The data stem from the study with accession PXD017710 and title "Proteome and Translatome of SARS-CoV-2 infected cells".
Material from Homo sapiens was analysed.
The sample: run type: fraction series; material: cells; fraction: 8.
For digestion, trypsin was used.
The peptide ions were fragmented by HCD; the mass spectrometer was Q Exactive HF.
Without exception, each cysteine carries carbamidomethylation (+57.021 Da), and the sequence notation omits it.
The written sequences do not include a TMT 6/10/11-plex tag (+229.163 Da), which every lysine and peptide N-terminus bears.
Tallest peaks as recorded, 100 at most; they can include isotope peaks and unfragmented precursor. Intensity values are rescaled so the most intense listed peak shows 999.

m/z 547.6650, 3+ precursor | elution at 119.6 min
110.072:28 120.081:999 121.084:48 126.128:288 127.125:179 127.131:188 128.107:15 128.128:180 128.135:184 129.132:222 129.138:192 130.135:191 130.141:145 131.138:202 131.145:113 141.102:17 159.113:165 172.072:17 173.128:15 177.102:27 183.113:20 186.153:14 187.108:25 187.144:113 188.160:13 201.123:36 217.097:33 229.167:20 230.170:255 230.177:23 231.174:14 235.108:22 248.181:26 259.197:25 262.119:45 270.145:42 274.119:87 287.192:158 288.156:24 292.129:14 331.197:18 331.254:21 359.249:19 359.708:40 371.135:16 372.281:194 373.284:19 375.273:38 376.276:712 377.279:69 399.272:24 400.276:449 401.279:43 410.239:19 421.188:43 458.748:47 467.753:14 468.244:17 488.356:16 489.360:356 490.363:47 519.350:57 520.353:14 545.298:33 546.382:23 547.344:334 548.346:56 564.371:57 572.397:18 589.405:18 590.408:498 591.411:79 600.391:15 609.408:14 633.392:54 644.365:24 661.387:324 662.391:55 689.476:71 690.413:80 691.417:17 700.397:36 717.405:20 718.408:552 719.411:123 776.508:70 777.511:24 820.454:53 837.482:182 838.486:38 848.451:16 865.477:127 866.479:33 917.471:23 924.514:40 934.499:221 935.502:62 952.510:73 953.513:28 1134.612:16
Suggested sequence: GIFNGFSVTLK
Confidence in the match: 99%
Modifications: only the fixed ones; Formula: C72[13C]8H127N15[15N]2O19; Monoisotopic mass: 1639.9703 Da; Error: +1.7 ppm; Share of listed intensity explained: 88%; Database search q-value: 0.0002; Protein's organism: Homo sapiens; Residues whose order the peaks leave open: F3-N4
Peaks accounted for:
376.28  y1
489.36  y2
590.41  y3
689.48  y4
776.51  y5
287.19  b1
400.28  b2
661.39  b4
718.41  b5
865.48  b6
952.51  b7
359.25  y1-NH3
572.40  y3-H2O
644.37  b4-NH3
700.40  b5-H2O
848.45  b6-NH3
934.50  b7-H2O
1134.61  b9-H2O
259.20  a1
372.28  a2
519.35  a3
633.39  a4
690.41  a5
837.48  a6
924.51  a7
159.11  int(SV-CO)
172.07  int(NG)
173.13  int(VT-CO)
183.11  int(VT-H2O)
187.11  int(SV)
201.12  int(VT)
217.10  int(FS-H2O)
235.11  int(FS)
262.12  int(FN)
270.15  int(SVT-H2O)
274.12  int(GFS-H2O)
288.16  int(SVT)
292.13  int(GFS)
120.08  imm(F)
230.17  cleaved tag
126.13  reporter ion
127.13  reporter ion
127.13  reporter ion
128.13  reporter ion
128.14  reporter ion
129.13  reporter ion
129.14  reporter ion
130.14  reporter ion
130.14  reporter ion
131.14  reporter ion
131.15  reporter ion
121.08  imm(F)+i
231.17  cleaved tag+i
373.28  a2+i
377.28  y1+i
401.28  b2+i
490.36  y2+i
520.35  a3+i
591.41  y3+i
662.39  b4+i
691.42  a5+i
719.41  b5+i
777.51  y5+i
838.49  a6+i
866.48  b6+i
935.50  b7-H2O+i
953.51  b7+i